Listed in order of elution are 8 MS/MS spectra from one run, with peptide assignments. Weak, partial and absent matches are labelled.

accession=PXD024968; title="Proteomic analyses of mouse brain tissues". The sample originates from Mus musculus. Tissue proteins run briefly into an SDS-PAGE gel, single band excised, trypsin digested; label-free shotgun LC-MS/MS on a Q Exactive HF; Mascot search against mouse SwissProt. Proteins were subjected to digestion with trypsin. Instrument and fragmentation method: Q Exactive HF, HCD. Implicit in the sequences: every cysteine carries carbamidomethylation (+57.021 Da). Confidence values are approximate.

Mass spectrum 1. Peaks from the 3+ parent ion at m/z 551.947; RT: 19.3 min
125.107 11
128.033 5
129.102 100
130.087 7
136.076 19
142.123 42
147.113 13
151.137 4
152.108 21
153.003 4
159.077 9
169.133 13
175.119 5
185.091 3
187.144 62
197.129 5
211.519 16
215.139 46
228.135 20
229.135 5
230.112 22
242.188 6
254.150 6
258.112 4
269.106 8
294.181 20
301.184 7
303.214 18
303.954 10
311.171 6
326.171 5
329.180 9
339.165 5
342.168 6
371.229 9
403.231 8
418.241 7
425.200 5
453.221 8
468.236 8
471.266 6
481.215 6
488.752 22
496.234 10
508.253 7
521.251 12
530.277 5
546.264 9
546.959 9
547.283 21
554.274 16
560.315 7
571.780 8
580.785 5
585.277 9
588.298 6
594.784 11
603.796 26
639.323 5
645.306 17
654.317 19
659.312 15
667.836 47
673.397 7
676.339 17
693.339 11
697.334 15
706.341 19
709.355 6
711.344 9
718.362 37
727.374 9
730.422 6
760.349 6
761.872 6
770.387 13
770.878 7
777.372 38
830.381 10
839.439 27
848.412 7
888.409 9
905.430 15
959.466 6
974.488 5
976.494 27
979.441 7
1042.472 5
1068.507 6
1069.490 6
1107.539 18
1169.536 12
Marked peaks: 147.113 is y1+ +K | 303.214 is y2+ +R | 152.108 is y2++ | 418.241 is y3+ +D | 547.283 is y4+ +E | 777.372 is y6+ +TE | 905.430 is y7+ +Q | 453.221 is y7++ | 1068.507 is y8+ +Y | 1169.536 is y9+ +T | 585.277 is y9++ | 706.341 is y11++ +EL | 770.387 is y12++ +K | 242.188 is b2+ +IK | 371.229 is b3+ +E | 129.102 is y1-H2O+ | 130.087 is y1-NH3+ | 760.349 is y6-NH3+ | 888.409 is y7-NH3+ | 697.334 is y11-H2O++ | 761.872 is y12-NH3++ | 730.422 is b6-H2O+ | 136.076 is Y immonium
Likeliest peptide: IKELTYQTEEDRK selected as M+1 90%

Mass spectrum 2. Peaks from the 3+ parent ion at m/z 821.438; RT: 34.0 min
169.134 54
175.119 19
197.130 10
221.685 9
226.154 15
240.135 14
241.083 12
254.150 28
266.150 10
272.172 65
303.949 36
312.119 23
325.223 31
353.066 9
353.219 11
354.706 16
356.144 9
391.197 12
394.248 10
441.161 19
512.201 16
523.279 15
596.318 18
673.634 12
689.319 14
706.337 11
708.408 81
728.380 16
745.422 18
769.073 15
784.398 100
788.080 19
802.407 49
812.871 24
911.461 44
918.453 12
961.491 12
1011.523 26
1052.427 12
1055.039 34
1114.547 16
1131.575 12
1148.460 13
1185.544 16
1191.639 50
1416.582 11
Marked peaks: 175.119 is y1+ +R | 272.172 is y2+ +P | 708.408 is y6+ | 354.706 is y6++ | 1191.639 is y10+ | 596.318 is y10++ | 1011.523 is y18++ | 1055.039 is y19++ +S | 769.073 is y21+++ +PV | 788.080 is y22+++ +G | 254.150 is b3+ +VGP | 353.219 is b4+ +V | 226.154 is a3+ | 325.223 is a4+ | 356.144 is internal PEE
Likeliest peptide: VGPVSTVGTTDKQPEEKPPLEPR selected as M+1 90%

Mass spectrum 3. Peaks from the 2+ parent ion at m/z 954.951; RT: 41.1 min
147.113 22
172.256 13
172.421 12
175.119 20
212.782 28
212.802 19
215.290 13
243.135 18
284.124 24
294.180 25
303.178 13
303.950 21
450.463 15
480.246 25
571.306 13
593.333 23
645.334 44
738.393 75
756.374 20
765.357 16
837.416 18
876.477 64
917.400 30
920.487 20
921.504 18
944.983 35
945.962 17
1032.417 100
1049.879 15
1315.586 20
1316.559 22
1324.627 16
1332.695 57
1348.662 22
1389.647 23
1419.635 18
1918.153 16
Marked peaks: 147.113 is y1+ +K | 294.180 is y2+ +F | 480.246 is y4+ +GE | 593.333 is y5+ +I | 876.477 is y8+ +PSV | 917.400 is b8+ | 1032.417 is b9+ +D | 1315.586 is b12+ +PSV
Likeliest peptide: GRTQEETDDPSVIGEFK selected as M+1 90%

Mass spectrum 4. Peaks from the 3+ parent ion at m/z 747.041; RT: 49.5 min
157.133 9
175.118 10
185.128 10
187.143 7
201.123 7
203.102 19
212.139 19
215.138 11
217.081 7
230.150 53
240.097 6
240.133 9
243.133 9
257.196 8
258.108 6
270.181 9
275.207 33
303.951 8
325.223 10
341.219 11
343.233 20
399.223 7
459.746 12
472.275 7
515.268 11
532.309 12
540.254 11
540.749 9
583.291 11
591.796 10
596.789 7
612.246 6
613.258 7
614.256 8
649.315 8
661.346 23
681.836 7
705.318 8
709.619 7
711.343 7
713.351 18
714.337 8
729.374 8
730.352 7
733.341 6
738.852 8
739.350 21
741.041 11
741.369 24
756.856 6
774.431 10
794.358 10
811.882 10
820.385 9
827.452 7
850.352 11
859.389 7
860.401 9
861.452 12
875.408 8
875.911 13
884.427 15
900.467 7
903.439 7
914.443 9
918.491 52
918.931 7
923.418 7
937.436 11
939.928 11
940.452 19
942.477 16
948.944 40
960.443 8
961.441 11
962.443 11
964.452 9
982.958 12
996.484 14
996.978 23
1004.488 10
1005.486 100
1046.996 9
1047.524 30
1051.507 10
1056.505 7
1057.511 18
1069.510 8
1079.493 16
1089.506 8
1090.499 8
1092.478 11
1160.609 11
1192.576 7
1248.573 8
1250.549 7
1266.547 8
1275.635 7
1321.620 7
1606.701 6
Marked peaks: 275.207 is y2+ +KK | 532.309 is y4+ +QE | 661.346 is y5+ +E | 774.431 is y6+ +L | 861.452 is y7+ +S | 918.491 is y8+ +G | 459.746 is y8++ | 1047.524 is y9+ +E | 1160.609 is y10+ +L | 649.315 is y11++ +D[Cation:Na] | 820.385 is y14++ +QVD | 884.427 is y15++ +Q | 948.944 is y16++ +E | 1005.486 is y17++ +L | 713.351 is y18+++ +K | 230.150 is b2+ +TK | 343.233 is b3+ +L | 472.275 is b4+ +E | 827.452 is b7+ +QQV | 942.477 is b8+ +D | 1079.493 is b9+ +D[Cation:Na] | 540.254 is b9++ | 1192.576 is b10+ +L | 596.789 is b10++ | 1321.620 is b11+ +E | 733.341 is b13++ +GS | 982.958 is b17++ | 1046.996 is b18++ +K | 257.196 is y2-H2O+ | 900.467 is y8-H2O+ | 515.268 is y9-H2O++ | 811.882 is y14-NH3++ | 875.408 is y15-H2O++ | 875.911 is y15-NH3++ | 939.928 is y16-H2O++ | 996.484 is y17-H2O++ | 996.978 is y17-NH3++ | 212.139 is b2-H2O+ | 325.223 is b3-H2O+ | 741.041 is precursor-H2O+++ | 741.369 is precursor-NH3+++ | 201.123 is internal SL | 215.138 is internal LE-CO | 240.097 is internal EQ-H2O | 243.133 is internal LE | 258.108 is internal EQ
Likeliest peptide: TKLEQQVDDLEGSLEQEKK with a sodium ion in place of a proton (+21.982 Da) (unlocalised) 90%

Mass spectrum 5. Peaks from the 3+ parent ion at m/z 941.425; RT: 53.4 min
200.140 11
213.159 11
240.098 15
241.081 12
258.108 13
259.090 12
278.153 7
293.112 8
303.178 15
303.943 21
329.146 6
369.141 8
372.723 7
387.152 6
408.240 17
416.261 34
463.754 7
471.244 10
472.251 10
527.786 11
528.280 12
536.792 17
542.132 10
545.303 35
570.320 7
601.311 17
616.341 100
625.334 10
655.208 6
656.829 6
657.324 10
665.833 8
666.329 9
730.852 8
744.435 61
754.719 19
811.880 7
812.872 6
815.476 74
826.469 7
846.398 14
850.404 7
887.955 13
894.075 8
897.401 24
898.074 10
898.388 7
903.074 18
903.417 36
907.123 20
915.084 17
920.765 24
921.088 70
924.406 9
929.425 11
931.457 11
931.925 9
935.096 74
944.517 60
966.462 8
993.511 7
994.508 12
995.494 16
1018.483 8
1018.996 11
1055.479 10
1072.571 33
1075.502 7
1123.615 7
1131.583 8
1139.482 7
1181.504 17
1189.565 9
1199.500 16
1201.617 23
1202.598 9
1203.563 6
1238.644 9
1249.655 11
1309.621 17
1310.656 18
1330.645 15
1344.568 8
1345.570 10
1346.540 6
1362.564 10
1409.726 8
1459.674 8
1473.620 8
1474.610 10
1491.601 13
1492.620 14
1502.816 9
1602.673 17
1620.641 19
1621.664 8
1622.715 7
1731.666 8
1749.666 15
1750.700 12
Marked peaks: nothing assigned
Likeliest peptide: no confident match

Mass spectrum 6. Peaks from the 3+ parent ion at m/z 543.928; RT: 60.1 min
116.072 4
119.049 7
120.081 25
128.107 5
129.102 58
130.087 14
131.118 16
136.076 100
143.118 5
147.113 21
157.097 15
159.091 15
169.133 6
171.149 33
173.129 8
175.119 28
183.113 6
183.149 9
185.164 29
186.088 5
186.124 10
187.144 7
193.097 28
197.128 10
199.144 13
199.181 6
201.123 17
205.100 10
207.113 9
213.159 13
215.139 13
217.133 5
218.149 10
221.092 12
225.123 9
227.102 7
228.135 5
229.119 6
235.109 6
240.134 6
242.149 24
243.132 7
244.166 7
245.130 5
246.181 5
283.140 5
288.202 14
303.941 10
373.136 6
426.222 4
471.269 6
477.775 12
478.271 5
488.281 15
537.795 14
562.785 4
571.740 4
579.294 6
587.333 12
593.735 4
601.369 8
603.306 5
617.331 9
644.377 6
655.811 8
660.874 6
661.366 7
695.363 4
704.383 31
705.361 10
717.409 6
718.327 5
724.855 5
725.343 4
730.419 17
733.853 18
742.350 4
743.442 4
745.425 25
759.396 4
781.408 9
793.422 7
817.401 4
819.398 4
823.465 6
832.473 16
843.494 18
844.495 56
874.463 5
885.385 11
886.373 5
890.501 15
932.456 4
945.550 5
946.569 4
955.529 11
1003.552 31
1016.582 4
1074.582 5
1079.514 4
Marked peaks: 147.113 is y1+ +K | 218.149 is y2+ +A | 562.785 is y10++ | 655.811 is y12++ +GE | 733.853 is y14++ +GV | 221.092 is b2+ +YG | 129.102 is y1-H2O+ | 130.087 is y1-NH3+ | 201.123 is y2-NH3+ | 724.855 is y14-H2O++ | 725.343 is y14-NH3++ | 193.097 is a2+ | 136.076 is Y immonium
Likeliest peptide: YGVGEPLESESLIAK plus a calcium ion in place of two protons (+37.947 Da), site not determined 40%

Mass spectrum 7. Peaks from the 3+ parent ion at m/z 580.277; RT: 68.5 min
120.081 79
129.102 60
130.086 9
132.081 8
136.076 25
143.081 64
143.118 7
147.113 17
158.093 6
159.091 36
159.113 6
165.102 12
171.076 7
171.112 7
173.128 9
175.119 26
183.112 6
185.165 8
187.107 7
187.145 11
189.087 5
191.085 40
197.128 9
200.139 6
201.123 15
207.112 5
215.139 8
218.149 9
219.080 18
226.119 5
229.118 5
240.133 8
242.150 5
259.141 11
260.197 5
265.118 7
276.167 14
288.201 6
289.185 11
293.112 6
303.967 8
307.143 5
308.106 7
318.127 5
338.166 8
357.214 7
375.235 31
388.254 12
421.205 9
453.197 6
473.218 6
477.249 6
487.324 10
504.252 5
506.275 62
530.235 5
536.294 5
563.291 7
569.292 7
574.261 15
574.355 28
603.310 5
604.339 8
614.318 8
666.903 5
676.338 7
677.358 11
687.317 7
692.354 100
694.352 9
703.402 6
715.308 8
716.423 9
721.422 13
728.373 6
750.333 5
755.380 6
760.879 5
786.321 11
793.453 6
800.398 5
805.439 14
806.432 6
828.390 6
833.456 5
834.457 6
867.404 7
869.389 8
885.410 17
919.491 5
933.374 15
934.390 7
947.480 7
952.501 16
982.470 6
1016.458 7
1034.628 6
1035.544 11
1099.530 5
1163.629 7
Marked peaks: 175.119 is y1+ +R | 276.167 is y2+ +T | 375.235 is y3+ +V | 506.275 is y4+ +M | 692.354 is y5+ +W | 805.439 is y6+ +L | 952.501 is y7+ +F | 1099.530 is y8+ +M[Oxidation] | 614.318 is y9++ +K | 219.080 is b2+ +SM | 786.321 is b6+ | 933.374 is b7+ +F | 158.093 is y1-NH3+ | 259.141 is y2-NH3+ | 338.166 is y5-NH3++ | 1035.544 is y8-CH4SO+ | 869.389 is b7-CH4SO+ | 982.470 is b8-CH4SO+ | 191.085 is a2+ | 574.261 is precursor-NH3+++ | 173.128 is internal VT-CO | 183.112 is internal VT-H2O | 201.123 is internal VT | 265.118 is internal YE-CO | 293.112 is internal YE | 318.127 is internal WM | 421.205 is internal YEK | 536.294 is internal KM[Oxidation]FL | 120.081 is F immonium | 136.076 is Y immonium | 159.091 is W immonium
Likeliest peptide: SMYEKM[Oxidation]FLWMVTR selected as M+1 99%

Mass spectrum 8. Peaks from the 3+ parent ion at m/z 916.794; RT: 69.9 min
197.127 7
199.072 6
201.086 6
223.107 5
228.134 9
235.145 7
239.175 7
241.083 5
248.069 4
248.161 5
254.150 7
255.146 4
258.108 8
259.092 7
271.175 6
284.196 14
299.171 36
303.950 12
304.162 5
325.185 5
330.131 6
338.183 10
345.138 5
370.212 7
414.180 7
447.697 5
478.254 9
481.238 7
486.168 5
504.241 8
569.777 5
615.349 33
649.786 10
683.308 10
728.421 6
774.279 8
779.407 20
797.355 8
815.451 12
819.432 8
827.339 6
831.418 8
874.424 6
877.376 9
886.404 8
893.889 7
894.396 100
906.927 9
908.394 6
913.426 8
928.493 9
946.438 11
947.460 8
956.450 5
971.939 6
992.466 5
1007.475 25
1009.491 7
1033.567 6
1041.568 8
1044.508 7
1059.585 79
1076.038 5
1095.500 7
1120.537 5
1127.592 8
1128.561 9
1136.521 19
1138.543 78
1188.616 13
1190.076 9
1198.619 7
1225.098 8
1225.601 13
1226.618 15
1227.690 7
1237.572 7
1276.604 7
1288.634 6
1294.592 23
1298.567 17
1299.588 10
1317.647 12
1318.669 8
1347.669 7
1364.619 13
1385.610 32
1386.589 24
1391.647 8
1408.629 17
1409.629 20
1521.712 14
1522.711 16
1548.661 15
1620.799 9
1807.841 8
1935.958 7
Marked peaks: 338.183 is y2+ +YR | 683.308 is y5+ +SEE | 797.355 is y6+ +N | 894.396 is y7+ +P | 447.697 is y7++ | 1007.475 is y8+ +L | 504.241 is y8++ | 1136.521 is y9+ +E | 1237.572 is y10+ +T | 1294.592 is y11+ +G | 1409.629 is y12+ +N[Deamidated] | 1522.711 is y13+ +L | 1807.841 is y15+ +WV | 1935.958 is y16+ +K | 1190.076 is y21++ | 1225.601 is y22++ +A | 299.171 is b3+ +ANI | 370.212 is b4+ +A | 1127.592 is b11+ | 877.376 is y7-NH3+ | 1276.604 is y11-H2O+ | 1009.491 is y17-NH3++ | 481.238 is b6-NH3+ | 271.175 is a3+ | 325.185 is internal LPN
Likeliest peptide: ANIAGATDVKWVLN[Deamidated]GTELPNSEEYR 75%; or ANIAGATDVKWVLNGTELPNSEEYR selected as M+1 15%
The 1 Da shift has two readings: isotope or deamidation.